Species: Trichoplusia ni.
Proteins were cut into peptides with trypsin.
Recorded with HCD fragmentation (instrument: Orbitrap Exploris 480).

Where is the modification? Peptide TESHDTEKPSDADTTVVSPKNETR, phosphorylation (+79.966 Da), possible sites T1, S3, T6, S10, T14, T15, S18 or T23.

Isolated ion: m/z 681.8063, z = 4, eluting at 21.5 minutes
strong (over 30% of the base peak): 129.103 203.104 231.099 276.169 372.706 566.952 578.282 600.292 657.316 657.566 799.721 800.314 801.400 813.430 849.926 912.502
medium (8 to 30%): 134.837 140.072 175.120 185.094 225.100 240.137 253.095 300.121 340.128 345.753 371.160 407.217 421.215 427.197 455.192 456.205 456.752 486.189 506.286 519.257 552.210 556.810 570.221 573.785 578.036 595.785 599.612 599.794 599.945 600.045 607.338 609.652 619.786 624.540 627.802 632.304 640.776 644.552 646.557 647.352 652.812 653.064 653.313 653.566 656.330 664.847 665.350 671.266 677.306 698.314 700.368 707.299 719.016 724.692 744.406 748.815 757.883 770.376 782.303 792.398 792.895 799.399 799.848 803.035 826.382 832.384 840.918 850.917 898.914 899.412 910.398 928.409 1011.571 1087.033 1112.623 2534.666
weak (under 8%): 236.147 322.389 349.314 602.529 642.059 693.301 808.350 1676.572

The modified site is S18, giving TESHDTEKPSDADTTVVS(ph)PKNETR. ion(s): y7^2 at 456.205 and b15^2 at 808.350 | fits: S18 | does not fit: T15. Supporting ion data: y7^2 at 456.205 and b15^2 at 808.350. Fit: S18, not T14. A modification at S18 accounts for y2 at 276.169, y6^2 at 372.706 and y6 at 744.406, whereas one at T23 does not.

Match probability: 0.99
Peak identities: 657.57 [p-H3PO4^4+i] | 849.93 [y16-H3PO4^2] | 203.10 [a2] | 276.17 [y2] | 657.32 [p-H3PO4^4] | 801.40 [y15-H3PO4^2] | 912.50 [y8-H3PO4] | 231.10 [b2] | 372.71 [y6^2] | 800.31 [b7] | 813.43 [y7-H3PO4] | 570.22 [b5] | 782.30 [b7-H2O] | 225.10 [internal SH] | 757.88 [y14-H3PO4^2] | 744.41 [y6] | 519.26 [y4] | 665.35 [y12-H3PO4^2+i] | 700.37 [y13-H3PO4^2] | 599.95 [y16^3+i] | 456.75 [y8-H3PO4^2] | 185.09 [internal PS] | 928.41 [b8] | 607.34 [y11-H3PO4^2] | 664.85 [y12-H3PO4^2] | 899.41 [y16^2+i] | 556.81 [y10-H3PO4^2] | 175.12 [y1] | 1011.57 [y9-H3PO4] | 456.21 [y7^2] | 455.19 [b4] | 407.22 [y7-H3PO4^2] | 898.91 [y16^2] | 803.04 [y21^3] | 599.61 [y16^3] | 340.13 [internal SHD] | 371.16 [internal PSDA] | 300.12 [b3-H2O] | 552.21 [b5-H2O] | 1112.62 [y10-H3PO4] | 506.29 [y9-H3PO4^2] | 486.19 [internal PSDAD] | 910.40 [b8-H2O] | 677.31 [p-H2O^4] | 671.27 [b6] | 707.30 [b13^2] | 253.10 [internal HD] | 719.02 [y19^3] | 748.82 [b14-H2O^2] | 640.78 [b12-H2O^2] | 427.20 [a4] | 656.33 [y11^2] | 647.35 [y5] | 808.35 [b15^2] | 693.30 [b19^3] | 602.53 [y21^4]